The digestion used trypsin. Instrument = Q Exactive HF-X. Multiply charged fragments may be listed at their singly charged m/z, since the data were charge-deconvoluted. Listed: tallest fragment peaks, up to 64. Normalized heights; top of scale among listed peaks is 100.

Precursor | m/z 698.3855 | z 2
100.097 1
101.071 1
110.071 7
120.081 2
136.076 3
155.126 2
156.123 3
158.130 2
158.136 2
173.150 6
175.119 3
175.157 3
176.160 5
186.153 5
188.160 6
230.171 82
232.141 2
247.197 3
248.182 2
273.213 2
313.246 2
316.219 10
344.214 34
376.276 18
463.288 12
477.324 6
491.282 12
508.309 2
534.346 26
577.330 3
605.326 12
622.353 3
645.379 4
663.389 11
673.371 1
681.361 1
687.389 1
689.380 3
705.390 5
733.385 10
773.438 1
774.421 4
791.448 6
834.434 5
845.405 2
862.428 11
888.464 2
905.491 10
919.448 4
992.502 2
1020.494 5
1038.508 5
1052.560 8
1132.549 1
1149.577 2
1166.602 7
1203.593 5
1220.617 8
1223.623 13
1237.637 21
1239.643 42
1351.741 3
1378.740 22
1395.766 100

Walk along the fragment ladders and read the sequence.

The precursor ion at m/z 698.3855 carries charge 2+, so its neutral mass is 1394.756 Da.

Reading from the C-terminal end, the y series starts at water plus a proton (19.018):
y1 376.276: +357.258 = K(+229.16)
y2 477.324: +101.048 = T
y3 534.346: +57.022 = G
y4 663.389: +129.043 = E
y5 791.448: +128.059 = Q
y6 905.491: +114.043 = N
y7 1052.560: +147.069 = F
Between the last y ion and the whole peptide (MH+): 343.20 = N with the terminal +229.16

From the N-terminus, the b series, with one proton (1.007) as its origin:
b1 344.214: +343.207 = N with the terminal +229.16
b2 491.282: +147.068 = F
b3 605.326: +114.044 = N
b4 733.385: +128.059 = Q
b5 862.428: +129.043 = E
b6 919.448: +57.020 = G
b7 1020.494: +101.046 = T
(MH+ - H2O) less the final b ion: 357.26 = K(+229.16)

Peptide: (tmt)-NFNQEGTK(tmt) | calculated mass: 1394.756 Da.

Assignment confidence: 0.99
Peak assignments: 1395.77: precursor, 230.17: tag ion, 344.21: b(1), 534.35: y(3), 376.28: y(1), 491.28: b(2), 605.33: b(3), 463.29: a(2), 862.43: b(5), 663.39: y(4), 905.49: y(6), 316.22: a(1), 733.39: b(4), 1052.56: y(7), 477.32: y(2), 791.45: y(5), 705.39: a(4), 834.43: a(5), 1020.49: b(7), 919.45: b(6), 645.38: y(4)-H2O, 774.42: y(5)-NH3, 689.38: precursor-H2O++, 577.33: a(3), 888.46: y(6)-NH3, 992.50: a(7), 845.41: b(5)-NH3, 120.08: imm. F, 773.44: y(5)-H2O, 101.07: imm. Q